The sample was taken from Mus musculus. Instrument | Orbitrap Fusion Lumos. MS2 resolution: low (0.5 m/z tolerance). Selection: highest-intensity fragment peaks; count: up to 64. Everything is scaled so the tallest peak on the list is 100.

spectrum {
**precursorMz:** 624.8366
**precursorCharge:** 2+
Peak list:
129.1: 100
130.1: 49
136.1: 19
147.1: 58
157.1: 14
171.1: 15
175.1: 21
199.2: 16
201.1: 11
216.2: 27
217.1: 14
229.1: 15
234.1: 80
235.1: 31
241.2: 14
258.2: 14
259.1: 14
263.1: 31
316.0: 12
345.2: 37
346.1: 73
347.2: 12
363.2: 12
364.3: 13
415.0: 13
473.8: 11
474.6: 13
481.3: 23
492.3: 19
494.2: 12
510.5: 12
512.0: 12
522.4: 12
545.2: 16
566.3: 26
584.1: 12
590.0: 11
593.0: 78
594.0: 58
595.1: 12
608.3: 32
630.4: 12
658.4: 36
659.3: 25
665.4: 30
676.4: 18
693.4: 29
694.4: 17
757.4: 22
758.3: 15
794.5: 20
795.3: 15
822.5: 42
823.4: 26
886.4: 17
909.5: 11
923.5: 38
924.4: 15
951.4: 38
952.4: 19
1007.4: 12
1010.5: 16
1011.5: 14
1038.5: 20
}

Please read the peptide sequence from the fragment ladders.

The 2+ precursor at m/z 624.8366 corresponds to a neutral mass of 1247.659 Da.

y series (read from the C-terminus; start 19.018, water plus a proton):
y1 147.1: +128.1 = K/Q
y2 234.1: +87.0 = S
y3 363.2: +129.1 = E
y4 492.3: +129.1 = E
Between the last y ion and the whole peptide (MH+): 756.4 = unidentified residues

The b series goes from the N-terminus, and its starting value is a proton (1.007):
b 545.2: +544.2 = unidentified residues
b 658.4: +113.2 = L/I
b 757.4: +99.0 = V
b 886.4: +129.0 = E
Mass difference, last b ion to MH+ minus H2O: 344.3 = unidentified residues

These steps get as far as [544.2 Da]LVEES(K/Q), leaving the gaps open. Mass does not tell L from I, so L stands for either.

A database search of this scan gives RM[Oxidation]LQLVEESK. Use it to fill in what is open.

544.2: RM[Oxidation]LQ, 544.279 by calculation
Its calculated mass is 1247.654 Da, and the precursor gives 1247.659.

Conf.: almost certain
Peak labels: {"129.1": "a1", "234.1": "y2", "147.1": "y1", "658.4": "b5", "216.2": "y2-H2O", "757.4": "b6", "492.3": "y4", "886.4": "b7", "545.2": "b4", "363.2": "y3"}